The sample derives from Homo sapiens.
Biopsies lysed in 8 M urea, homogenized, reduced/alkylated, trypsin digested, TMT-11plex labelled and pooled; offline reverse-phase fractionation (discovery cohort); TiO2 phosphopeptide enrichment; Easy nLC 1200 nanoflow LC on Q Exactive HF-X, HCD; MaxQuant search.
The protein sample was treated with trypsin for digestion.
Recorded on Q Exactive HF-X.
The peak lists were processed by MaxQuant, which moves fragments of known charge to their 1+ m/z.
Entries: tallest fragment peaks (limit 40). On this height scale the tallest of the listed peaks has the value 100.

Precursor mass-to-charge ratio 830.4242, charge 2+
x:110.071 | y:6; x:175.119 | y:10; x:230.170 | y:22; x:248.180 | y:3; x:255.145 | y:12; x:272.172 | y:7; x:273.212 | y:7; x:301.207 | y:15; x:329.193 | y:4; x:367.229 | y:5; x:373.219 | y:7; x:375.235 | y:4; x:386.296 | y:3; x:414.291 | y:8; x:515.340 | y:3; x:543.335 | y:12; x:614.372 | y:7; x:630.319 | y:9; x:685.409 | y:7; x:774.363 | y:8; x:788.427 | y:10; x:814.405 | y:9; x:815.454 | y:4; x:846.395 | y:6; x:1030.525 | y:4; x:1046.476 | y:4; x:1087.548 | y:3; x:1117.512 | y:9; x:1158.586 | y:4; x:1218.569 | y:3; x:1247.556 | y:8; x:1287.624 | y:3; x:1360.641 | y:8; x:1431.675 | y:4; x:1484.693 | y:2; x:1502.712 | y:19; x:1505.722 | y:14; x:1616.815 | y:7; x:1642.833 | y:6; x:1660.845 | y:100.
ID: (tmt)-ALEAAESEGAETPR (secure)
Modified residues: a TMT 6/10/11-plex tag on the N-terminus | Calculated monoisotopic mass: 1658.8314 Da | Bonds covered: 12 of 13 | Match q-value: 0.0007 | From protein: V-set and immunoglobulin domain-containing protein 10-like (VSIG10L, Q86VR7) | Residues: 342-355 | Residues the ladder does not order: S7-E8
Annotated peaks:
175.119 → y1
230.170 → intact tag
255.145 → y2-NH3
272.172 → y2
273.212 → a1
301.207 → b1
373.219 → y3
386.296 → a2
414.291 → b2
515.340 → a3
543.335 → b3
614.372 → b4
630.319 → y6
685.409 → b5
846.395 → y8
1030.525 → b8
1046.476 → y10
1087.548 → b9
1117.512 → y11
1158.586 → b10
1287.624 → b11